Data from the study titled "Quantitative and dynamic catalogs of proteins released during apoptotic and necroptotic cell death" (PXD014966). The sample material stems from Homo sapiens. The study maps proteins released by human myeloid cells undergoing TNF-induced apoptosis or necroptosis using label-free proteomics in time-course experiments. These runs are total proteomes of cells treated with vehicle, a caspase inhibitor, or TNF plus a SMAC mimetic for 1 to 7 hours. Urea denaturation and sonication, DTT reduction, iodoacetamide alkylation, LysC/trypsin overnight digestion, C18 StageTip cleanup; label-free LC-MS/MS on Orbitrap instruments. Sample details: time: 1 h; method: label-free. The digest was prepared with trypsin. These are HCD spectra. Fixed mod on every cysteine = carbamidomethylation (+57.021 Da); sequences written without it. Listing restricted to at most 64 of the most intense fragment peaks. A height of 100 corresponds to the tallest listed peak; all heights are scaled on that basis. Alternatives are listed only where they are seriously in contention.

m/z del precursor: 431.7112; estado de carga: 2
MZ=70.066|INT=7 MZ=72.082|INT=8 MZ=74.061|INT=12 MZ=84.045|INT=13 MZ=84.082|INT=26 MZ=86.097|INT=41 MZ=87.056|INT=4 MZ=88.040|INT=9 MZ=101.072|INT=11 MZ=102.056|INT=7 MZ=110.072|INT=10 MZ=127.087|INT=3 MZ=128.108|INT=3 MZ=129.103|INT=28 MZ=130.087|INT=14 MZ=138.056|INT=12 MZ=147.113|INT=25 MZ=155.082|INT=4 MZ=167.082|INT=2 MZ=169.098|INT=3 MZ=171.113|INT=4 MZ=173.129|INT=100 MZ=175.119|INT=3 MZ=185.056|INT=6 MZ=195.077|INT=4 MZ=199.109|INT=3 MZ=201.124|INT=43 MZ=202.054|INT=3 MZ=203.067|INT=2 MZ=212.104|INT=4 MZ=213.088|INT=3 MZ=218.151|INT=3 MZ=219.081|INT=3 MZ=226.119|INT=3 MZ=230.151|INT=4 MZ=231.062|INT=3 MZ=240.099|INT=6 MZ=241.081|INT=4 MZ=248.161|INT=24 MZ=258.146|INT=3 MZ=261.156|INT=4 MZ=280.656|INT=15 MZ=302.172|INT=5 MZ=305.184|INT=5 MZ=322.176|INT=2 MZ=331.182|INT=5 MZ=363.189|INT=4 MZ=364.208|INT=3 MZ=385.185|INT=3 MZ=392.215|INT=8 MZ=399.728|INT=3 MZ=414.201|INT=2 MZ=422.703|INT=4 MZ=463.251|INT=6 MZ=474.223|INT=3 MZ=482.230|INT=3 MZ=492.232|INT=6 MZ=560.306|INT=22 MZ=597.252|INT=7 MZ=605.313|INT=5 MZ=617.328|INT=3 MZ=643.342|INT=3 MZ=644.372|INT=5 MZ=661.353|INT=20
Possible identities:
1) QELEDTK: very high, 99%
Chemical formula: C35H59N9O16 | Theoretical neutral mass: 861.4080 Da | Precursor error: -0.2 ppm | Cleavages seen: 5 of 6 | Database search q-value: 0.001 | Protein's organism: Homo sapiens | Precursor neutral mass: 861.408 Da | Order taken from the database: Q1-E2
Fragment assignments: 74.06: imm(T) | 84.05: imm(E-H2O) | 84.08: imm(K-NH3) | 86.10: imm(L/I) | 88.04: imm(D) | 101.07: a1 | 102.06: imm(E) | 129.10: y1-H2O | 130.09: y1-NH3 | 147.11: y1 | 230.15: y2-H2O | 240.10: b2-H2O | 241.08: b2-NH3 | 248.16: y2 | 363.19: y3 | 422.70: prec-H2O^2+ | 474.22: y4-H2O | 482.23: b4-H2O | 492.23: y4 | 597.25: b5-H2O | 605.31: y5
Probably mixed in: TVTPASSAK/2 at m/z 431.24, with 201.12: b2 | 218.15: y2 | 302.17: b3 | 305.18: y3 | 392.22: y4 | 463.25: y5 | 560.31: y6 | 661.35: y7